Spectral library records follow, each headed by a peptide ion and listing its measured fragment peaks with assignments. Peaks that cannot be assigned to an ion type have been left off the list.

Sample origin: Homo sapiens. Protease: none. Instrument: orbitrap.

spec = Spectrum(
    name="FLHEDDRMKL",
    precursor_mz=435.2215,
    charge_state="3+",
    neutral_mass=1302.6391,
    mz_values=np.array([110.072,120.081,132.102,223.156,233.165,239.115,249.098,251.151,260.199,261.161,267.110,272.136,274.174,323.173,348.505,364.124,382.136,386.200,398.220,416.245,444.716,495.220,497.165,513.247,522.252,531.274,547.342,578.791,642.287,662.367,777.394,888.423,889.409,906.438,1026.467]),
    intensity_values=np.array([6226,10000,1232,336,2725,622,507,1350,282,266,1059,263,267,322,887,412,1061,368,638,278,344,272,260,462,5933,700,443,442,257,2847,1807,342,253,3179,1198]),
    ann=["H immonium","F immonium","y1","int LH-CO","a2","int HE-CO","int HE-H2O","int LH","y2","b2","int HE","int DR","y4(2+)","y5-NH3(2+)","y8(3+)","int HED-H2O","int HED","y9(3+)","b3","int RMK","y7-H2O(2+)","int LHED","int HEDD","y8-H2O(2+)","y8(2+)","int DRMK","y4","y9(2+)","b5","y5","y6","y7-H2O","y7-NH3","y7","y8-NH3"]
)
Match confidence: 99%

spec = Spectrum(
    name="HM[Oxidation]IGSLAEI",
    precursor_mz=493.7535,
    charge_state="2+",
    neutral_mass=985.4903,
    mz_values=np.array([84.045,86.097,102.056,110.072,132.102,221.104,243.135,285.102,455.206,524.230,542.241,591.327,627.328,637.307,655.323,662.366,708.351,726.357,855.398]),
    intensity_values=np.array([1741,10000,2827,1301,4602,624,3569,2015,502,1646,1687,719,1266,2108,2937,1348,482,2048,515]),
    ann=["E-H2O immonium","L/I immonium","E immonium","H immonium","y1","b2-CH4SO","y2-H2O","b2","b4","b5-H2O","b5","b6-CH4SO","a6","b6-H2O","b6","b7-CH4SO","b7-H2O","b7","b8"]
)
Match confidence: 99%